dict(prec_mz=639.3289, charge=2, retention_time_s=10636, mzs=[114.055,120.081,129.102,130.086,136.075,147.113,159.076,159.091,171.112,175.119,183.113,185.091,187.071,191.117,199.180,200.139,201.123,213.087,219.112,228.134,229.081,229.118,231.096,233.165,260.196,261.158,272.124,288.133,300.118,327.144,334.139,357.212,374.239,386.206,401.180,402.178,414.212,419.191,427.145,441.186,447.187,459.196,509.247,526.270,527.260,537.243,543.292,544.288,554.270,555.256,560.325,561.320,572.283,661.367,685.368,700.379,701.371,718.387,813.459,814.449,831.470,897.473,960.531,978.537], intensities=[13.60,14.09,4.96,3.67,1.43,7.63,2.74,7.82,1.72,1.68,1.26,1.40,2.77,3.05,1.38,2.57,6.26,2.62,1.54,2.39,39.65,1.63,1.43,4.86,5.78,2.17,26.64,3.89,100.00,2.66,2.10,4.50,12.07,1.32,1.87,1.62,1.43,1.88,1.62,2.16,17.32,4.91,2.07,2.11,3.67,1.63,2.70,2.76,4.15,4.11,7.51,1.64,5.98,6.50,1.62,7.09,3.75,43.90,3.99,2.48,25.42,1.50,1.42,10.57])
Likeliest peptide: [+42.0106]-ADAFIGTWNLK, confident
Molecular formula: C60H88N14O17; Mass error: -1.5 ppm; Matched intensity: 85%; Backbone bonds with an ion: 9 of 10; Protein match: Fatty acid-binding protein 3, muscle and heart (fabp3, Q8UVG7); Protein's organism: Danio rerio; Order not fixed by the main ion series: T7-W8
Matched peaks:
147.113 → y1
260.196 → y2
374.239 → y3
661.367 → y5
718.387 → y6
831.470 → y7
978.537 → y8
114.055 → b1
229.081 → b2
300.118 → b3
447.187 → b4
129.102 → y1-H2O
130.086 → y1-NH3
357.212 → y3-NH3
543.292 → y4-NH3
700.379 → y6-H2O
813.459 → y7-H2O
814.449 → y7-NH3
960.531 → y8-H2O
272.124 → a3
419.191 → a4
159.076 → internal GT
171.112 → internal IG
187.071 → internal DA
191.117 → internal AF-CO
200.139 → internal NL-CO
219.112 → internal AF
228.134 → internal NL
233.165 → internal FI-CO
261.158 → internal FI
288.133 → internal TW
334.139 → internal DAF
402.178 → internal TWN
414.212 → internal WNL
459.196 → internal GTWN
120.081 → immonium F
159.091 → immonium W

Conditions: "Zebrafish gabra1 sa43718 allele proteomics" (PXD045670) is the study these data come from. Organism of origin: Danio rerio. Protease used: trypsin. Spectra from Q Exactive.